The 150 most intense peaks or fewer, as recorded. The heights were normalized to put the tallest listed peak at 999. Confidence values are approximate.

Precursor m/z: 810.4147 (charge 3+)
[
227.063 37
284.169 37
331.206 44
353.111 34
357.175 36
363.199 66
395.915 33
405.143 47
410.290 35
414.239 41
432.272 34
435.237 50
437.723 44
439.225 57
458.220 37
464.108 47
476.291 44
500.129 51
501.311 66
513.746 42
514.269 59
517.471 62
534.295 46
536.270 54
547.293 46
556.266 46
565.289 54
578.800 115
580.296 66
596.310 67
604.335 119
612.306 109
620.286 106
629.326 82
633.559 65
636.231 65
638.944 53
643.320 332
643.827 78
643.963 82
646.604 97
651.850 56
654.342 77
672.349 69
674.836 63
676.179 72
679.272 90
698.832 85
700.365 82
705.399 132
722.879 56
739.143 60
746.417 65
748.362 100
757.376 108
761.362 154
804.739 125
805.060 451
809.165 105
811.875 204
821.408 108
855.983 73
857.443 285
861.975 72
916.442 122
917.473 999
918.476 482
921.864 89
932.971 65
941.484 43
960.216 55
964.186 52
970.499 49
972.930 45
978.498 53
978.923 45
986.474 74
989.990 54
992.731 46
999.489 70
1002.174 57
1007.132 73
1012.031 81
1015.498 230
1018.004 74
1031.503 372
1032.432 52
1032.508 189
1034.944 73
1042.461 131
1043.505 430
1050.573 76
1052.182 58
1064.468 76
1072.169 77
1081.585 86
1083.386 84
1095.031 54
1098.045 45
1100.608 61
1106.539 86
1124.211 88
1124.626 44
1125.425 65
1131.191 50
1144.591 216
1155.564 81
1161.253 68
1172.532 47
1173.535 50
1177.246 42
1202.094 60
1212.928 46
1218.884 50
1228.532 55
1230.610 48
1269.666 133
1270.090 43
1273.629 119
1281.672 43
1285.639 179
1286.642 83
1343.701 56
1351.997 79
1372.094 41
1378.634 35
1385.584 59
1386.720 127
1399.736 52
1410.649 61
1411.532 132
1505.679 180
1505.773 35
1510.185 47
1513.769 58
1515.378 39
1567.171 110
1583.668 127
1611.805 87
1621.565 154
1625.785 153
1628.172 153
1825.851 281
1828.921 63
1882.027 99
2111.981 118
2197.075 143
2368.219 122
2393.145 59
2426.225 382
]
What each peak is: 363.199 -> y(3) +STR, 476.291 -> y(4) +I, 604.335 -> y(6) +GA, 705.399 -> y(7) +T, 917.473 -> y(9) +PD, 1031.503 -> y(10) +N, 1144.591 -> y(11) +I, 1273.629 -> y(12) +E, 1386.720 -> y(13) +L, 672.349 -> b(5), 857.443 -> b(7) +AN, 1043.505 -> b(8) +W, 578.800 -> b(9)²⁺ +L, 1285.639 -> b(10) +E, 643.320 -> b(10)²⁺, 1825.851 -> b(15), 654.342 -> b(5)-H2O, 513.746 -> b(8)-NH3²⁺, 748.362 -> b(12)-NH3²⁺, 932.971 -> b(16)-H2O²⁺, 804.739 -> prec-NH3³⁺, 357.175 -> EIN internal, 643.827 -> b(10)²⁺ isotope, 918.476 -> y(9) isotope, 1032.508 -> y(10) isotope, 1286.642 -> b(10) isotope
Suggested sequence: IWRDTANWLEINPDTGAISTR
Assignment confidence: 0.99
Modifications: none
Bond coverage: 11 of 20
Protein match: Cadherin-1 (CDH1, P12830)
Location: 525-545
Protein's organism: Homo sapiens
Precursor neutral mass: 2428.222 Da
Residues the ladder does not order: I1-T5, A6-N7, P13-D14, G16-A17, S19-R21

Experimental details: The sample material stems from Homo sapiens. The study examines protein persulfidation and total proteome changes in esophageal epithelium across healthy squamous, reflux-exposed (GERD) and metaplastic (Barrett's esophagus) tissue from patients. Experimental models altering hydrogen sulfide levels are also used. Protease for the digest: trypsin. MS/MS acquired on timsTOF Pro 2.